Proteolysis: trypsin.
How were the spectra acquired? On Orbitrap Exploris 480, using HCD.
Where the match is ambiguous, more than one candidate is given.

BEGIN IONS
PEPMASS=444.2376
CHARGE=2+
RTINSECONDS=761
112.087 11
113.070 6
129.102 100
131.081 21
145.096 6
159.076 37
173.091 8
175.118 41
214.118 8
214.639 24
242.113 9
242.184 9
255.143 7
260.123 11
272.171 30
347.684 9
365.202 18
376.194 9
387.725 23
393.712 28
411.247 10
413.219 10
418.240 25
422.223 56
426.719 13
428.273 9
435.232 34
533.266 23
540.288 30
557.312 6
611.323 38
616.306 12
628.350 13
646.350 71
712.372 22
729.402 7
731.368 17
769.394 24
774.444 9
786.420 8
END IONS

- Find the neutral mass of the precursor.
  886.461 Da, calculated as (m/z − 1.00728) × 2.

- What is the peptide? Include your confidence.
  1. TGTAERPR (prob. 0.99)

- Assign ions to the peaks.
  y1 (175.12); y5-17 (611.32); b2 (159.08); precursor-18^2 (435.23); y4-17 (540.29); y2 (272.17); y7^2 (393.71); y7-17 (769.39); y6-17 (712.37); a2 (131.08); y6^2 (365.20); y5 (628.35); b6 (616.31); imm(R-17) (112.09); b3 (260.12); y3-17 (411.25); y3 (428.27); b3-18 (242.11); internal TA (173.09); y7 (786.42); y2-17 (255.14); y6 (729.40); y4 (557.31); internal TA-28 (145.10)

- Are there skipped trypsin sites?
  Zero.

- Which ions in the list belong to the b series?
  b2, b3 and b6.

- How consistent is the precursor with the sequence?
  The error is -1.6 ppm, given a calculated m/z of 444.2383.

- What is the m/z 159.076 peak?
  The signal at m/z 159.076 corresponds to b2, namely the first 2 residues (TG), charge 1+.